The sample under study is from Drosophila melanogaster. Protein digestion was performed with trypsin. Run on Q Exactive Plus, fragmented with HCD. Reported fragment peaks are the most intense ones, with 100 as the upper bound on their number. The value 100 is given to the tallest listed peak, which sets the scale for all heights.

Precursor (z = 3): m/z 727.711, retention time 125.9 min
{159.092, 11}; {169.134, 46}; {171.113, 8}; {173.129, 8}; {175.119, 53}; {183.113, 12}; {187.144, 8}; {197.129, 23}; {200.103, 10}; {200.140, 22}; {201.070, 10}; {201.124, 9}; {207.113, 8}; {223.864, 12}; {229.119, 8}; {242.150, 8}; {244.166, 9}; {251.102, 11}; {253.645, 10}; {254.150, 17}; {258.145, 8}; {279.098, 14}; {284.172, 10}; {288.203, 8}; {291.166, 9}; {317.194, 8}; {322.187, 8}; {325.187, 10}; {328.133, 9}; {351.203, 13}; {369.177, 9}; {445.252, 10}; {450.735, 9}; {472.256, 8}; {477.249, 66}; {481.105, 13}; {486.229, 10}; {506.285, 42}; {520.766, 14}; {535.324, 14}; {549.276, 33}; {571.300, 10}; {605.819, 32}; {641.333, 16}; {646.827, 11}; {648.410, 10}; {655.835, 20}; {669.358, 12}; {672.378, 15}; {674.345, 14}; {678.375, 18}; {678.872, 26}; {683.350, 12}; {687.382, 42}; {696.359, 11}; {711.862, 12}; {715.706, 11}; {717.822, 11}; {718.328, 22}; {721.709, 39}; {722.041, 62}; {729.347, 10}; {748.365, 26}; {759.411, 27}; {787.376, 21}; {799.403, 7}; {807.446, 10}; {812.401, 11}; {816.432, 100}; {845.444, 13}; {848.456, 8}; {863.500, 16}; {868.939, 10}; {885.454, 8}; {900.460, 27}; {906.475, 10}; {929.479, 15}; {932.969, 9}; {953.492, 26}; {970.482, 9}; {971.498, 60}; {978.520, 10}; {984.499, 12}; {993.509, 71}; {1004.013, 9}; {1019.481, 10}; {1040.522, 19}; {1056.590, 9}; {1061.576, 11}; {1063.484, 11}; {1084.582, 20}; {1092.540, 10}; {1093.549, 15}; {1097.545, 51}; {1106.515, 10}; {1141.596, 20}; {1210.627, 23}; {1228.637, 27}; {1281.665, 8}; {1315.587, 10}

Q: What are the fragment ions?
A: y1 175.12; y3 317.19; y4 445.25; y6 672.38; y7 759.41; y8 816.43; y9 953.49; y9^2 477.25; y10 1040.52; y10^2 520.77; y11 1097.55; y11^2 549.28; y12 1210.63; y12^2 605.82; y13 1281.67; y13^2 641.33; y17^2 848.46; b4 486.23; b7 787.38; b8 900.46; b8^2 450.74; b9 971.50; b10 1084.58; b11 1141.60; b11^2 571.30; b12 1228.64; b13^2 683.35; b14^2 711.86; b16^2 812.40; b17^2 868.94; b18^2 932.97; b20^2 1004.01; y8-NH3 799.40; b13-H2O^2 674.35; a10 1056.59; precursor-H2O^3 721.71; precursor-NH3^3 722.04; int. GL 171.11; int. QA 200.10; int. DL-CO 201.12; int. DL 229.12; int. IQ 242.15; int. IGS 258.15

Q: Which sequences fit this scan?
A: VRDDLMGLAIGSHGSNIQAAR, very high

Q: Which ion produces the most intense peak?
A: Peak at m/z 816.432, assigned y8: the last 8 residues (GSNIQAAR), charge 1+.